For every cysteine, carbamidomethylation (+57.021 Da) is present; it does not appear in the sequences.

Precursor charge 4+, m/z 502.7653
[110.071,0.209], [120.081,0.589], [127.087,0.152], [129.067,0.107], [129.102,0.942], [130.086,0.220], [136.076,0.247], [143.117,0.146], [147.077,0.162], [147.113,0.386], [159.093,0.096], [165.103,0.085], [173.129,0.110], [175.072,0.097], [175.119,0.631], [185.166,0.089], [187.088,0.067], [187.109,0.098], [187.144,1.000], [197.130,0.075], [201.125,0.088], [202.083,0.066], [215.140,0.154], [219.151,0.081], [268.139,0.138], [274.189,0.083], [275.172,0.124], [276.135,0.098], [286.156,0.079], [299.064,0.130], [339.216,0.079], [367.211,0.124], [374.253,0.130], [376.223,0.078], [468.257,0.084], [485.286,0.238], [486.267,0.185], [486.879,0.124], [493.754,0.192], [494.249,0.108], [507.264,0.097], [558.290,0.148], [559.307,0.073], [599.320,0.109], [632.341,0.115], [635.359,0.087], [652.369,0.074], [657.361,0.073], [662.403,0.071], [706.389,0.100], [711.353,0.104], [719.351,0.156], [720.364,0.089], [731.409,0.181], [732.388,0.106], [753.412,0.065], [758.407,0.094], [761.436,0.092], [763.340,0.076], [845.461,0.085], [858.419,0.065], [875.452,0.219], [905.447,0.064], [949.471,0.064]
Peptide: TLSSNSDKLLNEAKMTQK
Estimated probability: 99%
Modified residues: none
Precursor mass error: +0.7 ppm
Explained intensity: 34%
Cleavages seen: 10 of 17
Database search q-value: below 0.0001
Organism: Homo sapiens
Precursor neutral mass: 2007.032 Da
Explained peaks:
[110.071,0.209] "n/a", [120.081,0.589] "n/a", [127.087,0.152] "n/a", [129.067,0.107] "n/a", [129.102,0.942] "y1-H2O+", [130.086,0.220] "y1-NH3+", [136.076,0.247] "n/a", [143.117,0.146] "n/a", [147.077,0.162] "n/a", [147.113,0.386] "y1+", [159.093,0.096] "n/a", [165.103,0.085] "n/a", [173.129,0.110] "n/a", [175.072,0.097] "n/a", [175.119,0.631] "n/a", [185.166,0.089] "n/a", [187.088,0.067] "n/a", [187.109,0.098] "n/a", [187.144,1.000] "a2+", [197.130,0.075] "b2-H2O+", [201.125,0.088] "n/a", [202.083,0.066] "n/a", [215.140,0.154] "b2+", [219.151,0.081] "n/a", [268.139,0.138] "n/a", [274.189,0.083] "n/a", [275.172,0.124] "y2+", [276.135,0.098] "n/a", [286.156,0.079] "n/a", [299.064,0.130] "n/a", [339.216,0.079] "n/a", [367.211,0.124] "n/a", [374.253,0.130] "n/a", [376.223,0.078] "y3+", [468.257,0.084] "n/a", [485.286,0.238] "n/a", [486.267,0.185] "n/a", [486.879,0.124] "n/a", [493.754,0.192] "n/a", [494.249,0.108] "n/a", [507.264,0.097] "y4+", [558.290,0.148] "n/a", [559.307,0.073] "n/a", [599.320,0.109] "n/a", [632.341,0.115] "n/a", [635.359,0.087] "y5+", [652.369,0.074] "y11++", [657.361,0.073] "n/a", [662.403,0.071] "n/a", [706.389,0.100] "y6+", [711.353,0.104] "n/a", [719.351,0.156] "n/a", [720.364,0.089] "n/a", [731.409,0.181] "n/a", [732.388,0.106] "n/a", [753.412,0.065] "y13++", [758.407,0.094] "n/a", [761.436,0.092] "n/a", [763.340,0.076] "n/a", [845.461,0.085] "n/a", [858.419,0.065] "b16-H2O++", [875.452,0.219] "n/a", [905.447,0.064] "n/a", [949.471,0.064] "y8+"

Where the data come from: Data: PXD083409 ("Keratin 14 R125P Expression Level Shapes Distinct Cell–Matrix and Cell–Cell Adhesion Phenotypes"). The sample under study is from Homo sapiens. Experimental condition: material: integrin adhesion complexes from keratinocytes; time: 72 h culture; extract: DTBP-crosslinked integrin adhesion complex isolation, in-gel trypsin digestion. Proteolysis: trypsin. The peptides were measured on Q Exactive HF.